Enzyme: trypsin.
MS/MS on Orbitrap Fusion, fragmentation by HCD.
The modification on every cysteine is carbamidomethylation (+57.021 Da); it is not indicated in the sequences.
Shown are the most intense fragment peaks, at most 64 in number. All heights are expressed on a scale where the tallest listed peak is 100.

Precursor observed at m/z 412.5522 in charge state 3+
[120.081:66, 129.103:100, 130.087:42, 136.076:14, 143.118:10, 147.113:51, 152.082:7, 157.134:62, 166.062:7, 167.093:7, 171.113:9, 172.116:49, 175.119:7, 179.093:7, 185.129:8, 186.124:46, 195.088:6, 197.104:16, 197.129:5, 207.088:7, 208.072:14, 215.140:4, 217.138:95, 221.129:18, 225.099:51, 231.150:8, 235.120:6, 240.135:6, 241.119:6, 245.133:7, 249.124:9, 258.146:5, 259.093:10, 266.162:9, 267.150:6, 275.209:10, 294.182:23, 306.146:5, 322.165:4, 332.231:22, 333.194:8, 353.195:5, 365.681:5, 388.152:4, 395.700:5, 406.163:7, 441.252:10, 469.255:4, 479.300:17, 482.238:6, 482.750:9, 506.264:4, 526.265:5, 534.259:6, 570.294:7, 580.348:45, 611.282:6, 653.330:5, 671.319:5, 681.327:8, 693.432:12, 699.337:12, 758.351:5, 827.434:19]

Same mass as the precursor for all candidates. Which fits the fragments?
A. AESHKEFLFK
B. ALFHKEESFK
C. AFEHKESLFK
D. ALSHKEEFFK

D fits best.

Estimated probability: 99%
Matched peaks: 120.081: imm. F; 129.103: y1-18; 130.087: y1-17; 147.113: y1; 157.134: a2; 185.129: b2; 221.129: y3^2; 294.182: y2; 353.195: internal-SHK; 388.152: internal-EEF-18; 406.163: internal-EEF; 441.252: y3; 482.238: internal-SHKE; 482.750: y7^2; 526.265: y8^2; 534.259: internal-KEEF; 570.294: y4; 681.327: y5-18; 699.337: y5; 827.434: y6